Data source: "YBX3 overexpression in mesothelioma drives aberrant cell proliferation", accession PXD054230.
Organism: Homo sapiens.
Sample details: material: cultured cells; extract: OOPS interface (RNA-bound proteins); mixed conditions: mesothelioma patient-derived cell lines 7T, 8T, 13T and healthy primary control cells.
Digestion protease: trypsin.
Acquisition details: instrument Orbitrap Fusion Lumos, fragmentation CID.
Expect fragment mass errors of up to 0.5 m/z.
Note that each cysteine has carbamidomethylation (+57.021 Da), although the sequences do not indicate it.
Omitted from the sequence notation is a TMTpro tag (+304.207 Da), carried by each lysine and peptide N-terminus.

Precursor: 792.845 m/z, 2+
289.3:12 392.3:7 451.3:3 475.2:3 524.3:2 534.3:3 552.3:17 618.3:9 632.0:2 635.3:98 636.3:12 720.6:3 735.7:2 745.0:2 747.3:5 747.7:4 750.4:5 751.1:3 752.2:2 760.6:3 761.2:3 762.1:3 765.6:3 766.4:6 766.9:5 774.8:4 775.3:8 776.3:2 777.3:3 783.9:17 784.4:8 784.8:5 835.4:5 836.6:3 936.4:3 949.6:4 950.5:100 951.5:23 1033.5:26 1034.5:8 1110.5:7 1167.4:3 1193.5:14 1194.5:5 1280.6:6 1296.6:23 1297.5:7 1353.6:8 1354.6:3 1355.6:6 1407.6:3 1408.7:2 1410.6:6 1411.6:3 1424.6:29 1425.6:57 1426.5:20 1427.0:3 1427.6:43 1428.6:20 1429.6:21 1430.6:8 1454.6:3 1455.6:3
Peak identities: 289.3 = y3; 475.2 = y5; 635.3 = y6; 750.4 = y7; 936.4 = y8; 1033.5 = y9; 1193.5 = y10; 392.3 = b1; 552.3 = b2; 835.4 = b4; 950.5 = b5; 1110.5 = b6; 1167.4 = b7; 1296.6 = b8; 1353.6 = b9; 1410.6 = b10; 618.3 = y6-NH3; 534.3 = b2-H2O; 524.3 = a2; 783.9 = p-H2O^2+; 636.3 = y6 iso1; 951.5 = b5 iso1; 1034.5 = y9 iso1; 1194.5 = y10 iso1; 1297.5 = b8 iso1; 1354.6 = b9 iso1; 1411.6 = b10 iso1
Match: SCPWDCGEGGR [confident]
PTMs: only the fixed ones
Calculated mass: 1583.6782 Da
Cleavages seen: 10 of 10
Taxon: Homo sapiens